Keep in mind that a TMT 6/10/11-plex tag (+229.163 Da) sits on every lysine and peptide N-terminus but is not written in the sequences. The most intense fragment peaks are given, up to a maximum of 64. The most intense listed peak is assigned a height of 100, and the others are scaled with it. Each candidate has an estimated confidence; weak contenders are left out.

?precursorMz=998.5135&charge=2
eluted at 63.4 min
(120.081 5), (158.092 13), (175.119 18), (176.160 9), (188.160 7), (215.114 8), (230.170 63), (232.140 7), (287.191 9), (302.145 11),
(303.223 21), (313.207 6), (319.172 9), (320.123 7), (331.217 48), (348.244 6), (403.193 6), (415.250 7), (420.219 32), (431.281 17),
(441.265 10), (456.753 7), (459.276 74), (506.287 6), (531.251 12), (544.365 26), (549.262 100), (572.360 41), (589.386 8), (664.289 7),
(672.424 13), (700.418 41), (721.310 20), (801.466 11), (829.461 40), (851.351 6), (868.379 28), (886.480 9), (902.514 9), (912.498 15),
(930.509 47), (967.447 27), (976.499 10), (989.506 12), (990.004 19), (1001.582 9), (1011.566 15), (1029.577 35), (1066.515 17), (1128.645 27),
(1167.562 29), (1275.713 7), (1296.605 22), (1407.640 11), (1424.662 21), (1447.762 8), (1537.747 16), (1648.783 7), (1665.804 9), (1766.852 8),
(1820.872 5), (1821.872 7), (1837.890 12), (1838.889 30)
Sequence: TQLQETVVFGDETSGR
Confidence: 0.99
Alternative assignments: none found
Calculated mass: 1995.0112 Da
Precursor mass error: +0.6 ppm
Explained intensity: 88%
Bond coverage: 15 of 15
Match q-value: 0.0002
Explained peaks: 120.081: Imm-F | 158.092: y1-NH3 | 175.119: y1 | 215.114: y2-NH3 | 230.170: whole tag | 232.140: y2 | 302.145: y3-NH3 | 303.223: a1 | 319.172: y3 | 320.123: int(FGD) | 331.217: b1 | 403.193: y4-NH3 | 420.219: y4 | 431.281: a2 | 441.265: b2-H2O | 459.276: b2 | 531.251: y5-H2O | 544.365: a3 | 549.262: y5 | 572.360: b3 | 664.289: y6 | 672.424: a4 | 700.418: b4 | 721.310: y7 | 801.466: a5 | 829.461: b5 | 851.351: y8-NH3 | 868.379: y8 | 902.514: a6 | 912.498: b6-H2O | 930.509: b6 | 967.447: y9 | 989.506: prec-H2O++ | 990.004: prec-NH3++ | 1001.582: a7 | 1011.566: b7-H2O | 1029.577: b7 | 1066.515: y10 | 1128.645: b8 | 1167.562: y11 | 1275.713: b9 | 1296.605: y12 | 1407.640: y13-NH3 | 1424.662: y13 | 1447.762: b11 | 1537.747: y14 | 1648.783: y15-NH3 | 1665.804: y15

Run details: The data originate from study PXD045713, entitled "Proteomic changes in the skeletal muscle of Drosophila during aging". Species: Drosophila melanogaster. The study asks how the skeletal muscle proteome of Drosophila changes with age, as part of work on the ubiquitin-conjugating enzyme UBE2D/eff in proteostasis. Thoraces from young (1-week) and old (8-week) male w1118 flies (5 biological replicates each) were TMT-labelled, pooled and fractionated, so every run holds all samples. The sample: run type: fraction series; strain: w1118; material: thorax (skeletal muscle), male; mixed conditions: age 1 week and 8 weeks; fraction: 10. The sample was digested using trypsin. Precursors were fragmented using HCD; instrument: Orbitrap Fusion.